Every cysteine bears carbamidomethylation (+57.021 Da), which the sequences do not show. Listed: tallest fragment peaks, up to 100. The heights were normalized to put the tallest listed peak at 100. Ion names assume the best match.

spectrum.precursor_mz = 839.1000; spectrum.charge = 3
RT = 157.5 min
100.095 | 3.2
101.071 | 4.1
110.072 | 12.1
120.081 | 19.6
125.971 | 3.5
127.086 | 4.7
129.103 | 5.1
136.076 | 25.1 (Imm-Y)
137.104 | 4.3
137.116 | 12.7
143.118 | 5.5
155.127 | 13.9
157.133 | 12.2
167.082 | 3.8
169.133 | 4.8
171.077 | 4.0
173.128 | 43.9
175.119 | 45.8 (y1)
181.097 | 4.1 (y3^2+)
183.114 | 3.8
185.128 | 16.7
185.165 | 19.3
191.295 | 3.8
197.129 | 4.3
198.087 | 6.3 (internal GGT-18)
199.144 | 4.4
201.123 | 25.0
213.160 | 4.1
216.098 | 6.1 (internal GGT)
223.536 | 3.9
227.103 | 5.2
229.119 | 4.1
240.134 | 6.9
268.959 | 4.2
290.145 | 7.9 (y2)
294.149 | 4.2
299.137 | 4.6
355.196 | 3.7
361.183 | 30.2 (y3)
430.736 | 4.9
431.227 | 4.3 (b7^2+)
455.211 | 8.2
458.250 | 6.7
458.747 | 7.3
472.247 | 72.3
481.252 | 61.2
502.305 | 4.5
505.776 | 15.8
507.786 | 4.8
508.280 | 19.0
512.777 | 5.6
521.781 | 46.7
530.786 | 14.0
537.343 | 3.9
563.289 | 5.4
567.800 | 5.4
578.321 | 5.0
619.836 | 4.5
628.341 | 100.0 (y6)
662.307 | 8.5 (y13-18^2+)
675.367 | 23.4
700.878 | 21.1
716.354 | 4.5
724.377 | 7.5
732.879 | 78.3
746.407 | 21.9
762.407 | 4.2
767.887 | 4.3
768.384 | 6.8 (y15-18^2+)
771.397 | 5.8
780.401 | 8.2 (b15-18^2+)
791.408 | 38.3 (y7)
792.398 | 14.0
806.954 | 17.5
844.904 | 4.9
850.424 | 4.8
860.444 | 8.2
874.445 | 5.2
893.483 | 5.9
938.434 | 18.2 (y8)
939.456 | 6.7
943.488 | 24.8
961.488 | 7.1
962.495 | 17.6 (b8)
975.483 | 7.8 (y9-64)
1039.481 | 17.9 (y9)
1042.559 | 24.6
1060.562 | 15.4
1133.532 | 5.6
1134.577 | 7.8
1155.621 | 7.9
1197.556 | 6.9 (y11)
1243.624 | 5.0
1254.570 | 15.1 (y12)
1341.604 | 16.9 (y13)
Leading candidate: RKDLYANTVLSGGTTM[Oxidation]YPGIADR (strong, 90%)
Modifications: oxidation on M16 | Chemical formula: C108H175N31O36S | Precursor mass error: +9.7 ppm | Explained intensity: 30% | Bond coverage: 12 of 22 | Neutral mass: 2514.278 Da | Order taken from the database: R1-N7, V9-L10, G13-T14, P18-I20

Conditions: Sample source (organism): Homo sapiens. The sample: material: formalin-fixed paraffin-embedded tumor tissue; clinical group: diffuse large B-cell lymphoma; mixed: patient tumor and super-SILAC cell line standard; extract: tryptic peptides, strong anion exchange fractionation. Peptide fragmentation: HCD.